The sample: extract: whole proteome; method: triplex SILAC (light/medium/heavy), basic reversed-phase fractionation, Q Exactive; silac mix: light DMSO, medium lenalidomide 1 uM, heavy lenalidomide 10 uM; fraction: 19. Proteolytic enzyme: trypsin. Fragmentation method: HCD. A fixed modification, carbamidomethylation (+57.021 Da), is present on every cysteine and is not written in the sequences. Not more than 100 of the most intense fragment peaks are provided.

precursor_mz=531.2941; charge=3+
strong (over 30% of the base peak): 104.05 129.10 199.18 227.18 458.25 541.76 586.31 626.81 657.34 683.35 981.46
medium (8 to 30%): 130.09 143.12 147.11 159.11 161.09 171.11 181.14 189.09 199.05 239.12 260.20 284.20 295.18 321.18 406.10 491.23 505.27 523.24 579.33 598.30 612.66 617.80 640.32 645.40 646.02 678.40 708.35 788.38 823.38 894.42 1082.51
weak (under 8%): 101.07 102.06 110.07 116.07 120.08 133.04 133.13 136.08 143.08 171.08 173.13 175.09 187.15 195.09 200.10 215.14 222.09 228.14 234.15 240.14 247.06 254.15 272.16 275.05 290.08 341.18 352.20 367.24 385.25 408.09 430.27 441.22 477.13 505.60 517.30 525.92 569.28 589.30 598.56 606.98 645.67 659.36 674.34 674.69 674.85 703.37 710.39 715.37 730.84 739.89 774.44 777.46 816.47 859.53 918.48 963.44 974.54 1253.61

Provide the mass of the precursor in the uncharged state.
1590.860 Da, obtained as 3 × (m/z − 1.00728).

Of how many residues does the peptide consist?
The peptide has 16 residues.

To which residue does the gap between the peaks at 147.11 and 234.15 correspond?
Gap 87.04: serine (S), residue mass 87.03.

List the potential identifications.
1. LLLGLTSADGKSDSSK (prob. 0.99)

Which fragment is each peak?
129.10	y1-H2O
130.09	y1-NH3
143.12	internal-LG-CO
147.11	y1
161.09	y3++
171.08	internal-TS-H2O
171.11	internal-LG
187.15	internal-LT-CO
189.09	internal-TS
199.18	a2
215.14	internal-LT
227.18	b2
234.15	y2
254.15	internal-GLT-H2O
272.16	internal-GLT
284.20	internal-LLG
321.18	y3
385.25	internal-LGLT
491.23	y10++
523.24	y5
541.76	y11++
589.30	y12-H2O++
598.30	y12++
617.80	y13-H2O++
626.81	y13++
674.34	y14-H2O++
674.85	y14-H2O++ iso1
683.35	y14++
708.35	y7
739.89	y15++
823.38	y8
894.42	y9
963.44	y10-H2O
981.46	y10
1082.51	y11

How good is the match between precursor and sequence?
Calculated m/z 531.2894 implies an error of +8.8 ppm.

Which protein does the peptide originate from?
C-myc promoter-binding protein (DENND4A, Q7Z401), residues 290 to 305.

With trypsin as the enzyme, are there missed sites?
1 skipped, after K11.

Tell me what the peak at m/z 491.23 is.
m/z: 491.23 | Ion: y10++ | Description: the last 10 residues (SADGKSDSSK), charge 2+